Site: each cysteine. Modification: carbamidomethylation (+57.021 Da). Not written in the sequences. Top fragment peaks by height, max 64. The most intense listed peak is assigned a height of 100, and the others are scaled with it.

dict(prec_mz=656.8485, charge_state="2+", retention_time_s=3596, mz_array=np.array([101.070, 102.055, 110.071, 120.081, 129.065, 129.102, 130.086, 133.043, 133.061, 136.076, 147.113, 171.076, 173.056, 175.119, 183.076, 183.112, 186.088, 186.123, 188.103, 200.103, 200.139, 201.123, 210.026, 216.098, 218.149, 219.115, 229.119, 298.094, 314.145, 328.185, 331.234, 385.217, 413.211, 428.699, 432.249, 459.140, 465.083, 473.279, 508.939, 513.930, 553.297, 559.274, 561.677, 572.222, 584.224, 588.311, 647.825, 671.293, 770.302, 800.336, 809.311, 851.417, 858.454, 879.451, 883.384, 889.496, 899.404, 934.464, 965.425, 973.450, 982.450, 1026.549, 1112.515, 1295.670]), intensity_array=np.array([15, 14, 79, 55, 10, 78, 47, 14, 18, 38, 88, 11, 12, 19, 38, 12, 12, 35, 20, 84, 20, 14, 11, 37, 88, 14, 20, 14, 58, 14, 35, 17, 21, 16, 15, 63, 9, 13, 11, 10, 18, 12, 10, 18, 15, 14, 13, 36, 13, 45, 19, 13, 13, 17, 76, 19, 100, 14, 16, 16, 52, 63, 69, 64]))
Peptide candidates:
* NTAHCWLVIAK [0.90]
Modifications: only the fixed ones | Theoretical neutral mass: 1311.6758 Da | Precursor error: +5.1 ppm | Matched intensity: 40% | Cleavages seen: 9 of 10 | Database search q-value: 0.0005 | Protein match: ADP/ATP translocase (Ant2, O62526) | Taxon: Drosophila melanogaster | Order not fixed by the main ion series: N1-T2
Peak identities: y2 at 218.15, y1 at 147.11, H immonium at 110.07, y1-H2O at 129.10, b7 at 883.38, y8 at 1026.55, b8 at 982.45, y1-NH3 at 130.09, b2 at 216.10, y3 at 331.23, y2-H2O at 200.14, a2 at 188.10, y7 at 889.50, b8-NH3 at 965.43, b5 at 584.22, C(cam) immonium at 133.04, y2-NH3 at 201.12, b6 at 770.30

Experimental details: The biological source of the sample is Drosophila melanogaster. Experimental condition: strain: w1118; material: sperm from seminal vesicles; time: 7 days old; medium: cornmeal medium. Proteins were subjected to digestion with trypsin. The instrument in this experiment was Q Exactive.